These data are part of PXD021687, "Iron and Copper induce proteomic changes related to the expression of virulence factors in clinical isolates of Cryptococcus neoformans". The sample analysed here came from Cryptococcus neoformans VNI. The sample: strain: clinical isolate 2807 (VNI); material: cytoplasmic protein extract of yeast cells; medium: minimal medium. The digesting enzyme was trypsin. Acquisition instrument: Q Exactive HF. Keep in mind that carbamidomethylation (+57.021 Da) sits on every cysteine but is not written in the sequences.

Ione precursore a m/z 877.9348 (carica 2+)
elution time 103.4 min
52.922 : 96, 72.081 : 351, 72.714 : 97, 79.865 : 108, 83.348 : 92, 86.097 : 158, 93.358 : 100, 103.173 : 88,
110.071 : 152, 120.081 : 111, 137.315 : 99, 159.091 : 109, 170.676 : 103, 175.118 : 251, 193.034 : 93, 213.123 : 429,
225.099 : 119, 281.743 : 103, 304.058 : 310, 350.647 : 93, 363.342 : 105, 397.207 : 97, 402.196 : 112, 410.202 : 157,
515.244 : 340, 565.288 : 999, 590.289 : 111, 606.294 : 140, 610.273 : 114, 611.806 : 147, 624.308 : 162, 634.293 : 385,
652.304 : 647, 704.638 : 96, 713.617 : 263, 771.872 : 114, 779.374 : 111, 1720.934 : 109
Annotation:
72.081 → imm. V
86.097 → imm. L/I
110.071 → imm. H
120.081 → imm. F
159.091 → imm. W
175.118 → y1
213.123 → b2
225.099 → internal SH
402.196 → internal VSQS
410.202 → b4-H2O
515.244 → b5
565.288 → y4
611.806 → y10-H2O²⁺
624.308 → b12²⁺
634.293 → b6-H2O
652.304 → b6
771.872 → y13²⁺
779.374 → y6
Best hit: [+42.0106]-AVSQSHPNIVDGWFR
Confidence: firm, 99%
Mods: acetylation on the N-terminus | Elemental formula: C79H115N23O23 | Calculated monoisotopic mass: 1753.8536 Da | Precursor error: +0.8 ppm | Explained intensity: 67% | Backbone bonds with an ion: 7 of 14